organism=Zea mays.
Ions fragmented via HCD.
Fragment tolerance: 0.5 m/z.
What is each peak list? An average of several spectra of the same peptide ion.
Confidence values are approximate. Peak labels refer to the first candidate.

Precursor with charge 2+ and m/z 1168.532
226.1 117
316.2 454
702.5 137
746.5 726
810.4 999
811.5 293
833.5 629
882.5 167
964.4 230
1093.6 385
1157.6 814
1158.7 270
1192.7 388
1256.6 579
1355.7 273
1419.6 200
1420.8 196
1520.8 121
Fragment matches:
ion	m/z
b6	702.5
y7	810.4
y7 13C	811.5
y10	1157.6
y10 13C	1158.7
y11	1256.6
y12	1419.6
y13	1520.8
First choice: TLWEATNTYVEMSPFM(ox)SANK (prob. 85%)
Mods: oxidation on M16 | Monoisotopic mass: 2335.0501 Da | Matched intensity: 49%